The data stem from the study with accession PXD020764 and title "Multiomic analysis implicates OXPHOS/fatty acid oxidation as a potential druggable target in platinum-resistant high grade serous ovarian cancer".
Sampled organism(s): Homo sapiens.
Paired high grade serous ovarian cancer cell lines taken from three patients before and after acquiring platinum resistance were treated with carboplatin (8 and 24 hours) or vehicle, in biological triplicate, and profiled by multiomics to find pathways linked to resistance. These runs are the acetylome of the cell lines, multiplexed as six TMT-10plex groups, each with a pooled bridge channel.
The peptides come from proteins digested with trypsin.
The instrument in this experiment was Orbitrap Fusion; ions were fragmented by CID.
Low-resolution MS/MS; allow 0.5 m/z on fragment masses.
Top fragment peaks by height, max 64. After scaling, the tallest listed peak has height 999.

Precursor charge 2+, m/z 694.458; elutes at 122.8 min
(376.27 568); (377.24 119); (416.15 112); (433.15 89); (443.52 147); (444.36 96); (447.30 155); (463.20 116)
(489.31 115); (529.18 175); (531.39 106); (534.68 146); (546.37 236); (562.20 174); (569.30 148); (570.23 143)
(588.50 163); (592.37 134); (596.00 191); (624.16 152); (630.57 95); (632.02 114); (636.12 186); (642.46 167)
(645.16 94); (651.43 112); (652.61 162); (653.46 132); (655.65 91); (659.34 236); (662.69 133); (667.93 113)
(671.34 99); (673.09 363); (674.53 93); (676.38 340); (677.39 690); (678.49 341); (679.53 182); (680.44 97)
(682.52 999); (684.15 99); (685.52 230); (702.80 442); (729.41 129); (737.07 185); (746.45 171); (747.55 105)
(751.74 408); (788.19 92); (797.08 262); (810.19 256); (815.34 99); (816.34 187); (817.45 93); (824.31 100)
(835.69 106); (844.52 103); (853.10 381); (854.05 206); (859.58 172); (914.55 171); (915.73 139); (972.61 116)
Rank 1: (tmt)-WILSIGLK(tmt)
Reliability: secure
Molecular formula: C62[13C]8H116N12[15N]2O14
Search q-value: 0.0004
Source protein: Liprin-alpha-1 (PPFIA1, Q13136)
Protein positions: 1059-1066
Neutral mass: 1386.901 Da
Residues whose order the peaks leave open: none
Labelled peaks: 376.27 is y1, 546.37 is y3, 685.52 is prec-H2O²⁺, 859.58 is y6, 746.45 is y5, 642.46 is b3, 729.41 is b4, 377.24 is y1 M+1, 972.61 is y7, 489.31 is y2, 416.15 is b1, 747.55 is y5 M+1